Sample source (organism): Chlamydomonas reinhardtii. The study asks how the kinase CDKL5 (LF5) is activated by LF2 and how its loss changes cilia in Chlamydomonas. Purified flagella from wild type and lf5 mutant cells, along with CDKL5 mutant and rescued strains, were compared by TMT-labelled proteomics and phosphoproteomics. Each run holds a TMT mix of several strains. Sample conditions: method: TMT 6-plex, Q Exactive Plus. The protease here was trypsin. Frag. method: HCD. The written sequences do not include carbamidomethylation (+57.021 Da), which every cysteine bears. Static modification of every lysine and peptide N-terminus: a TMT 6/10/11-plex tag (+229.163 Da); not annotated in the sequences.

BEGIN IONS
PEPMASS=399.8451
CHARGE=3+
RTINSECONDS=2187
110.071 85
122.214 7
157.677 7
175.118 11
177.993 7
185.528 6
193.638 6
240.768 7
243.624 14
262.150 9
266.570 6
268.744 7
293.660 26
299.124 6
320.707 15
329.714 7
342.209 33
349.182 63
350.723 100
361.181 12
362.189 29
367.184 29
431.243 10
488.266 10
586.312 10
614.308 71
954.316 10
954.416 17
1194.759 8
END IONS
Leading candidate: SGGGS[+79.9663]GHSSR
Reliability: 0.98
Modifications: phosphorylation on S5; Elemental formula: C40[13C]4H74N16[15N]O20P; Monoisotopic mass: 1196.5138 Da; Mass error: -0.3 ppm; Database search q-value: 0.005; Neutral mass: 1196.513 Da
Peaks accounted for: 110.07: H immonium | 175.12: y(1) | 243.62: y(4)(2+) | 262.15: y(2) | 349.18: y(3) | 367.18: precursor-H3PO4(3+) | 431.24: b(3) | 488.27: b(4) | 614.31: b(6)-H3PO4